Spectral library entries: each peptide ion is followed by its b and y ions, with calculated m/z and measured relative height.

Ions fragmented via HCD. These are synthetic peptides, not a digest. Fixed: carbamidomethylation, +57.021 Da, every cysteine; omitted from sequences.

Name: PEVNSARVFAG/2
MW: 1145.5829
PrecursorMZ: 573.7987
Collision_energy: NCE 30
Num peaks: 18
147.076 7 y2
227.103 100 b2
294.145 4 y3
326.171 22 b3
377.696 9 b7(2+)
427.230 18 b8(2+)
440.214 5 b4
500.764 19 b9(2+)
536.283 13 b10(2+)
549.314 4 y5
620.352 11 y6
707.383 22 y7
754.384 3 b7
821.426 56 y8
853.453 7 b8
920.495 73 y9
1000.521 5 b9
1049.537 28 y10

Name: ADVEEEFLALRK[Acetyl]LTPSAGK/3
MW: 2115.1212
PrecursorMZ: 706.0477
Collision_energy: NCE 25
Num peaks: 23
187.071 11 b2
286.140 12 b3
415.182 8 b4
459.256 9 y5
500.301 7 y9(2+)
544.225 5 b5
556.843 13 y10(2+)
560.304 6 y6
592.362 21 y11(2+)
648.904 19 y12(2+)
673.268 4 b6
673.388 2 y7
722.438 34 y13(2+)
786.959 45 y14(2+)
820.336 2 b7
829.443 2 b14(2+)
843.493 2 y8
851.480 99 y15(2+)
916.002 100 y16(2+)
933.420 3 b8
965.536 36 y17(2+)
1004.457 2 b9
1023.049 8 y18(2+)

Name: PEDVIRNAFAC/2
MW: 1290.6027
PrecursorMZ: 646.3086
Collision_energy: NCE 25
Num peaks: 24
179.048 100 y1
227.103 29 b2
250.086 79 y2
342.130 20 b3
397.154 19 y3
412.717 1 b7(2+)
441.198 20 b4
448.235 17 b8(2+)
468.191 3 y4
521.769 26 b9(2+)
554.282 8 b5
557.288 44 b10(2+)
582.234 3 y5
597.782 1 y10(2+)
710.383 7 b6
738.335 18 y6
824.426 4 b7
851.419 18 y7
895.463 19 b8
950.488 8 y8
1042.532 42 b9
1065.515 27 y9
1113.569 46 b10
1194.557 9 y10

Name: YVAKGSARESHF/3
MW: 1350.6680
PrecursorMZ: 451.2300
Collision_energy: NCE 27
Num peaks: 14
166.086 8 y1
263.139 12 b2
303.145 2 y2
334.176 2 b3
390.177 1 y3
445.709 14 y8(2+)
509.757 18 y9(2+)
525.272 1 b10(2+)
545.275 100 y10(2+)
593.802 13 b11(2+)
594.810 19 y11(2+)
746.358 1 y6
833.390 1 y7
890.411 13 y8

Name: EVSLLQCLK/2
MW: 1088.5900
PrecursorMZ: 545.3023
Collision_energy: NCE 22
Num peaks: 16
147.113 13 y1
229.118 33 b2
260.197 4 y2
316.150 7 b3
331.189 3 y5(2+)
387.731 9 y6(2+)
420.228 25 y3
429.234 5 b4
431.247 33 y7(2+)
480.781 4 y8(2+)
542.318 4 b5
548.286 74 y4
661.370 95 y5
774.454 19 y6
861.486 100 y7
943.492 2 b8

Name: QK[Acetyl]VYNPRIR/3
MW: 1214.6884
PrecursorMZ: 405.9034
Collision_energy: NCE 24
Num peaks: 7
175.119 2 y1
271.182 6 y4(2+)
299.171 2 b2
328.204 11 y5(2+)
409.735 66 y6(2+)
459.269 100 y7(2+)
544.322 10 y8(2+)